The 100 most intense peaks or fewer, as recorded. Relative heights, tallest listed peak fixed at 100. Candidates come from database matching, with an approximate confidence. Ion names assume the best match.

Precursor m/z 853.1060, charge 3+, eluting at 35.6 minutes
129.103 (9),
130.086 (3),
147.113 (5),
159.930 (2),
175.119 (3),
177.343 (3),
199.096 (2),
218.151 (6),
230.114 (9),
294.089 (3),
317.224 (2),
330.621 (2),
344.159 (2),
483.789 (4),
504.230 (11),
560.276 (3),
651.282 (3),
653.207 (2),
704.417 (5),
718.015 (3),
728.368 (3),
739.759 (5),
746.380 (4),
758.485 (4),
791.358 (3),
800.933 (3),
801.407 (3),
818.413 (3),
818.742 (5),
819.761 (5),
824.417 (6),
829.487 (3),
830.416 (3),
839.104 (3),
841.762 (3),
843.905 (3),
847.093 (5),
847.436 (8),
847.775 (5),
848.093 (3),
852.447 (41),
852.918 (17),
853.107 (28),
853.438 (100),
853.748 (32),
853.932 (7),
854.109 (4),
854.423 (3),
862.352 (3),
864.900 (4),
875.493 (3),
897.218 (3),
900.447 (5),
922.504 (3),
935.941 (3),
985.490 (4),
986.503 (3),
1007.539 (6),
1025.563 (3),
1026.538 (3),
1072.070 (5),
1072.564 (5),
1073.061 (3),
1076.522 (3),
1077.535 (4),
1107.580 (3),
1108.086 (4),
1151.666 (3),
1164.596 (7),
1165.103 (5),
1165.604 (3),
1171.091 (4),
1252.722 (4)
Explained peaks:
147.11 y1
218.15 y2
317.22 y3
758.49 y8
483.79 y10++
1151.67 y13
1252.72 y14
875.49 y18++
1007.54 y20++
1072.07 y21++
1107.58 y22++
1164.60 y23++
230.11 b2
344.16 b3
864.90 b16++
935.94 b18++
985.49 b19++
129.10 y1-H2O
130.09 y1-NH3
1076.52 b21-H2O++
847.09 precursor-H2O+++
853.11 precursor+++
1072.56 y21++ isotope
1073.06 y21++ 2nd isotope
1108.09 y22++ isotope
1165.10 y23++ isotope
1165.60 y23++ 2nd isotope
Match: TQNAEEIIQQQTGGAHAAVVTAVAK with a sodium ion in place of a proton (+21.982 Da) (unlocalised)
Reliability: very likely, 90%
Could also be: none close
Neutral mass: 2556.296 Da

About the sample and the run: The proteins underwent trypsin digestion. The instrument was LTQ Orbitrap Elite, and the fragmentation method was HCD.